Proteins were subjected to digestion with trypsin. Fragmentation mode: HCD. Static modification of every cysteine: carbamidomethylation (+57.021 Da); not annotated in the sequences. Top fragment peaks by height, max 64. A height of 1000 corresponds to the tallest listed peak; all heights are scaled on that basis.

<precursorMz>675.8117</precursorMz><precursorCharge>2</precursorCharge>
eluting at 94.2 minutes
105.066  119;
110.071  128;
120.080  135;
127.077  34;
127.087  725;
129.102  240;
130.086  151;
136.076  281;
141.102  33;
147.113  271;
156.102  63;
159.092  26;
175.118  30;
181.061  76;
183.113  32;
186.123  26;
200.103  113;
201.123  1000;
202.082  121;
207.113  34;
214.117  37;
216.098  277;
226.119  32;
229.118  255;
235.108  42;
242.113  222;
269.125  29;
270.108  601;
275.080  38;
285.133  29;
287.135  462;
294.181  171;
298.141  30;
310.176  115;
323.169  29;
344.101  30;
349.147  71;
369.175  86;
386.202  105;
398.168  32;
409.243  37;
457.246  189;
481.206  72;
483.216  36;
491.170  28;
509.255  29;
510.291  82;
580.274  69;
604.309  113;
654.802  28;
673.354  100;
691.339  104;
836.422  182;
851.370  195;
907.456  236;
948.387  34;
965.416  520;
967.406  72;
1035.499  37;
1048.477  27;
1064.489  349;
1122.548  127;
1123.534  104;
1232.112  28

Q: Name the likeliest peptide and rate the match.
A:
- (carb)-DKVNCSFYFK, very high, 99%

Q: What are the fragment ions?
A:
120.080: imm F
129.102: y1-H2O
130.086: y1-NH3
136.076: imm Y
147.113: y1
186.123: internal VN-CO
207.113: internal SF-CO
214.117: internal VN
235.108: internal SF
269.125: b2-H2O
270.108: b2-NH3
275.080: internal NC
287.135: b2
294.181: y2
369.175: b3-NH3
386.202: b3
398.168: internal SFY
457.246: y3
483.216: y7++
604.309: y4
691.339: y5
851.370: y6
948.387: y7-NH3
965.416: y7
1064.489: y8

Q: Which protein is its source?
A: Splicing factor U2AF 35 kDa subunit (U2AF1, Q01081), residues 14 to 23 (not unique: other genes encoding it, 1).

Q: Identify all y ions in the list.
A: y1, y2, y3, y4, y5, y6, y7 and y8.

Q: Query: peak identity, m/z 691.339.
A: The peak at m/z 691.339 comes from y5, that is, the last 5 residues (SFYFK), charge 1+.

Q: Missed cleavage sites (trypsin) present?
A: Yes: after K2 (1 in all).